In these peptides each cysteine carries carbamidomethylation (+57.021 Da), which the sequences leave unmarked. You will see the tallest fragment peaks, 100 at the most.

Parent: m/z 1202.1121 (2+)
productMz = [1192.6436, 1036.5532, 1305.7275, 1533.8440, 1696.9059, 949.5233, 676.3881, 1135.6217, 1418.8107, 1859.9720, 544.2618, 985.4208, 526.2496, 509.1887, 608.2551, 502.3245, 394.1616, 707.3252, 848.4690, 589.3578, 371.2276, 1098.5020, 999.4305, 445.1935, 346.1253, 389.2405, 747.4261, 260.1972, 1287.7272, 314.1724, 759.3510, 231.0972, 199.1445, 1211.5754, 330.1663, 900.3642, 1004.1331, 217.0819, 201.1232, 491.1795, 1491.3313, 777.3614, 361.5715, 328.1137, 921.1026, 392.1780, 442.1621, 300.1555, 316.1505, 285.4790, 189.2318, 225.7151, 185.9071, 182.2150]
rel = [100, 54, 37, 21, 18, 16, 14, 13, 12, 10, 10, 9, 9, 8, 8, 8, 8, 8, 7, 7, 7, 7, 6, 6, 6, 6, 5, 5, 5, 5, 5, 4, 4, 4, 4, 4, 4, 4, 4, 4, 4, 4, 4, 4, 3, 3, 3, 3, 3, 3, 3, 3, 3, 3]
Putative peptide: VVDTEYYDLLGVSTTASSIEIK (prob. 0.99)
Modifications: none; Chemical formula: C107H171N23O39; Theoretical neutral mass: 2402.2105 Da; Share of listed intensity explained: 87%; Bond coverage: 18 of 21; From protein: DnaJ-like protein 1 (DJP1, P40564); Taxon: Saccharomyces cerevisiae; Precursor neutral mass: 2402.210 Da
What each peak is: 199.1445: b2; 201.1232: internal-SI; 217.0819: internal-DT; 231.0972: internal-TE; 260.1972: y2; 314.1724: b3; 316.1505: internal-VDT; 328.1137: internal-DTE-18; 330.1663: internal-SIE; 346.1253: internal-DTE; 371.2276: y3-18; 389.2405: y3; 394.1616: internal-TEY; 442.1621: internal-YYD; 445.1935: internal-VDTE; 502.3245: y4; 509.1887: internal-DTEY; 526.2496: b5-18; 544.2618: b5; 589.3578: y5; 676.3881: y6; 707.3252: b6; 747.4261: y7; 848.4690: y8; 949.5233: y9; 985.4208: b8; 1036.5532: y10; 1098.5020: b9; 1135.6217: y11; 1192.6436: y12; 1211.5754: b10; 1287.7272: y13-18; 1305.7275: y13; 1418.8107: y14; 1533.8440: y15; 1696.9059: y16; 1859.9720: y17

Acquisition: The sample originates from Saccharomyces cerevisiae. Strep-Tactin affinity pull-down eluates reduced (TCEP), alkylated (IAA), S-trap tryptic digestion, OASIS desalting; nano-LC C18 (50 cm) 90 min gradient, data-dependent HCD on Orbitrap Fusion Lumos. Experimental condition: material: affinity pull-down eluate. Digest: trypsin. What were the spectra measured on? Orbitrap Fusion Lumos. Note that fragments of known charge are reported as if singly charged.